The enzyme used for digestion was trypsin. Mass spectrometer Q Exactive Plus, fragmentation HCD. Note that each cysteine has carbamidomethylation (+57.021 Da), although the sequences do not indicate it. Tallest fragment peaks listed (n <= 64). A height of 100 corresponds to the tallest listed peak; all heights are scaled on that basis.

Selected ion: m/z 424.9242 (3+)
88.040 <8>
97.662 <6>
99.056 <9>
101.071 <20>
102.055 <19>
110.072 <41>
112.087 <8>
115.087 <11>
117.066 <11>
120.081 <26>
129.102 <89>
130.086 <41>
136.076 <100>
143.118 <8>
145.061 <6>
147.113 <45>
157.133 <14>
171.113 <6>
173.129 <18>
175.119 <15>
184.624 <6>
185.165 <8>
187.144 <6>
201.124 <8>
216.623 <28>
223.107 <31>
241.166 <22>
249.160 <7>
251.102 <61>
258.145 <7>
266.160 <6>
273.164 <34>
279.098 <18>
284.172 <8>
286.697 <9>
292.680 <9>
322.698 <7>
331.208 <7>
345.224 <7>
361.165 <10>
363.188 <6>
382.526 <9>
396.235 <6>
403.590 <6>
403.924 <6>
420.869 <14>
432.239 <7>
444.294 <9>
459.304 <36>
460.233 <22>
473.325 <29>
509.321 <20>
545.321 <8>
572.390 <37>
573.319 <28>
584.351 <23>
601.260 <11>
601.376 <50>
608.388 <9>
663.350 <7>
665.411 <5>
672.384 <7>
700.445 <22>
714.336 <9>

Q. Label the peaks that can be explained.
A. 147.11 y1, 601.38 y5, 700.45 y6, 361.17 b3, 460.23 b4, 573.32 b5, 672.38 b6, 129.10 y1-H2O, 130.09 y1-NH3, 584.35 y5-NH3, 292.68 y5-NH3++, 396.24 b4-CH4SO, 509.32 b5-CH4SO, 608.39 b6-CH4SO, 432.24 a4, 545.32 a5, 403.59 parent-CH4SO+++, 101.07 imm Q, 112.09 imm R-NH3, 403.92 parent-CH4SO+++ iso1

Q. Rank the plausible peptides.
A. GM(+15.99)RVIVQGRLK (secure)

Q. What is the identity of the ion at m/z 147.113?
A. The m/z 147.113 peak is y1, meaning the last residue (K), charge 1+.

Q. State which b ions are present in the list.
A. b3, b4, b5 and b6.

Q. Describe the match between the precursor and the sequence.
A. Against the calculated m/z of 424.9238, the error is +0.9 ppm.